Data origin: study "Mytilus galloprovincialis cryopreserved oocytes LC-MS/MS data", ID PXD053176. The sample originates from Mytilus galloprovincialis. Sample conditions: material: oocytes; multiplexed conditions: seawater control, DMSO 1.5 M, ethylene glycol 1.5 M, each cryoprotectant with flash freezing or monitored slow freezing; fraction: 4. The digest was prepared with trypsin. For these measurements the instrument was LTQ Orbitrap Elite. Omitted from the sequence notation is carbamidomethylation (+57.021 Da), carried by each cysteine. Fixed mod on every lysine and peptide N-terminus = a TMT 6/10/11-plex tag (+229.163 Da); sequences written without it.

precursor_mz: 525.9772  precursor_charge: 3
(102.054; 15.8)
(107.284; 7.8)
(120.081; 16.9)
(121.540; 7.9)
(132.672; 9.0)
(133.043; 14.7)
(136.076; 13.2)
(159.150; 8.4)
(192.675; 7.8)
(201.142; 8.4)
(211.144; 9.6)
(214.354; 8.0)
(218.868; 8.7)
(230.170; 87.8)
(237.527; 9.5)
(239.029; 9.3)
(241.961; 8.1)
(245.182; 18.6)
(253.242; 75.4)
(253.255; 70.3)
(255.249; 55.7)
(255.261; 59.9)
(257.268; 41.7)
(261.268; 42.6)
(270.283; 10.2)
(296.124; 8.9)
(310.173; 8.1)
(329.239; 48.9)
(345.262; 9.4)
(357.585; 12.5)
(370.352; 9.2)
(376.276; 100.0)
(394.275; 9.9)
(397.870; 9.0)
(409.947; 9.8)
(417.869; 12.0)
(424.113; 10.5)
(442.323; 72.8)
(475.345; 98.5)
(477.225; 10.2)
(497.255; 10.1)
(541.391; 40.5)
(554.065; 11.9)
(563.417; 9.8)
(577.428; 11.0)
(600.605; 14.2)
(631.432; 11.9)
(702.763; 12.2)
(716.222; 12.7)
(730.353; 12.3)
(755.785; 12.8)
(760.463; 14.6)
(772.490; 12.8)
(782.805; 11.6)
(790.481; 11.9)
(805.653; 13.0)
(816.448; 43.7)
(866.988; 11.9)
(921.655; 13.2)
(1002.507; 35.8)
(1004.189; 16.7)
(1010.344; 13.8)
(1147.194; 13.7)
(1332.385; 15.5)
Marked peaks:
m/z 102.054: E immonium
m/z 133.043: C(cam) immonium
m/z 230.170: whole tag
m/z 329.239: b1
m/z 376.276: y1
m/z 442.323: b2
m/z 475.345: y2
m/z 541.391: b3
m/z 631.432: y4
m/z 816.448: b5
m/z 1002.507: b7
Leading candidate: VLVCDEGVVK
P(correct): 99%
Modified residues: only the fixed ones; Elemental formula: C64[13C]8H124N14[15N]2O20S; Theoretical neutral mass: 1574.9108 Da; Precursor mass error: -0.6 ppm; Explained intensity: 40%; Backbone bonds with an ion: 8 of 9; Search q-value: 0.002; Observed mass: 1574.910 Da